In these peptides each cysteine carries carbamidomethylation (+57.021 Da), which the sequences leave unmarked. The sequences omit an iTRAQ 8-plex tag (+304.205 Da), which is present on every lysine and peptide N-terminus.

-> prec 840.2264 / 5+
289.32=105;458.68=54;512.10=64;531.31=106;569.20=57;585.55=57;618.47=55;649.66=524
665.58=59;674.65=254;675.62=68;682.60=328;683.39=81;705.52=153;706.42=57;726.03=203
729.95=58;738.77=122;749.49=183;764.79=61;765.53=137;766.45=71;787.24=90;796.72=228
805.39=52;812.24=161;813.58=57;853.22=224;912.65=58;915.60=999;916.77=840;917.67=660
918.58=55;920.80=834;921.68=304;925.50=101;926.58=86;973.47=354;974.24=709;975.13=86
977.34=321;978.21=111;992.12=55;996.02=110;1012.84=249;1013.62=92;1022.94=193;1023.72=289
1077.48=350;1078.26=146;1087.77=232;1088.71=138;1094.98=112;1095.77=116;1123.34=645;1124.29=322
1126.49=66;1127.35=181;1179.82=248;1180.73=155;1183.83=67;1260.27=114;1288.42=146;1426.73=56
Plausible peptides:
1) RGEDLFM(ox)CM(ox)DIQLVEALCGFQKPISTLDNR (confidence 99%)
Molecular formula: C166[13C]14H294N48[15N]2O56S4 | Precursor error: -0.8 ppm | Intensity explained: 47% | From protein: DnaJ homolog subfamily A member 1 (Dnaja1, P63036) | Precursor neutral mass: 4196.096 Da | Order taken from the database: R1-F6, C8-D10, Q12-L13, C18-G19, F20-Q21, P23-I24, T26-D28, N29-R30
Fragment assignments: 915.60: y8, 920.80: y13++, 1123.34: b16++, 973.47: b13++, 1077.48: y16++, 977.34: y14++, 674.65: y9++, 1012.84: y15++, 1179.82: b17++, 1087.77: b15++, 796.72: b10++, 853.22: b11++, 1022.94: b14++, 812.24: y11++, 705.52: y6, 1288.42: b19++, 738.77: b9++ or y10++, 1094.98: b22+++, 289.32: y2, 1126.49: y17++, 512.10: b6++, 585.55: b7++, 706.42: y6 13C, 618.47: y5

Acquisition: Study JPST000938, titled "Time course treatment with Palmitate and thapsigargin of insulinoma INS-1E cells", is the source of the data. The sample comes from Rattus rattus. The sample: material: INS-1E insulinoma cells; strain: INS-1E. Cleaved with trypsin. Note that the data were acquired on LTQ Orbitrap Velos with CID fragmentation. Fragment tolerance: 0.5 m/z.